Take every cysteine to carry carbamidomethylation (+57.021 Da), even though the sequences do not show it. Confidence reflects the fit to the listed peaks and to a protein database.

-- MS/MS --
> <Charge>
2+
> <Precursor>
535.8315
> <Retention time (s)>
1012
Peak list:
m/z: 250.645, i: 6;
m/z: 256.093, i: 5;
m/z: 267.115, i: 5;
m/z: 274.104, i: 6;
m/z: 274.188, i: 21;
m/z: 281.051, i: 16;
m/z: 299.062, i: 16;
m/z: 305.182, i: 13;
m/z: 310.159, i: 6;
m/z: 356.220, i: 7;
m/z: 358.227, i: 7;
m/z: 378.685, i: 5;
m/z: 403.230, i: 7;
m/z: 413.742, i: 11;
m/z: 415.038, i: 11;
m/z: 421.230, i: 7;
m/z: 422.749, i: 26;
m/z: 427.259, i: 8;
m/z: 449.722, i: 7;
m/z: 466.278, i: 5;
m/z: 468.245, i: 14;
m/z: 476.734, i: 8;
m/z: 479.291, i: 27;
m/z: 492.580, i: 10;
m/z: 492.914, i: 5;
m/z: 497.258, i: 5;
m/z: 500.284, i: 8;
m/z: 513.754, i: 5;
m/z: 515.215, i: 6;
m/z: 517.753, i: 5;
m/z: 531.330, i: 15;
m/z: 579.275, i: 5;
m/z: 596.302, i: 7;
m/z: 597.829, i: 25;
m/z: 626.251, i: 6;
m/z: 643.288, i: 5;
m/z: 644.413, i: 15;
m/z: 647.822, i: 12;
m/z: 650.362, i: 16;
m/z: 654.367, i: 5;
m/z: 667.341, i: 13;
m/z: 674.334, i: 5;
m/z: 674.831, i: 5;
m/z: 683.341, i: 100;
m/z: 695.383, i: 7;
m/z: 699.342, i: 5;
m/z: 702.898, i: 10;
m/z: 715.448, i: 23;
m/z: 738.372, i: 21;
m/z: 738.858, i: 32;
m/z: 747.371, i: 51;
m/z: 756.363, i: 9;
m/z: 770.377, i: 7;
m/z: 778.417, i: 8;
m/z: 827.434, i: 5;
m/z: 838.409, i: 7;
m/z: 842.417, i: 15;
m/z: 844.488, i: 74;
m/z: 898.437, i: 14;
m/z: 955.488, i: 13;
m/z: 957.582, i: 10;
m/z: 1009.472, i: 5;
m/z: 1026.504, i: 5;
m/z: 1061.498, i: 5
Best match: IIEAIKEVR, probability 99%
Modifications: none | Intensity explained: 30% | Cleavages seen: 7 of 8 | Observed mass: 1069.648 Da | Residues the ladder does not order: V8-R9
Labelled peaks: 274.188 y(2), 356.220 b(3), 358.227 y(6)^2+, 403.230 y(3), 413.742 y(7)-H2O^2+, 422.749 y(7)^2+, 427.259 b(4), 479.291 y(8)^2+, 531.330 y(4), 644.413 y(5), 715.448 y(6), 844.488 y(7), 957.582 y(8)

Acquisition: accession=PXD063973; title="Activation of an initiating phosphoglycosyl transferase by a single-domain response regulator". Organism: Myxococcus xanthus DK 1622. The digest was prepared with trypsin. Instrument and fragmentation method: Orbitrap Exploris 480, HCD.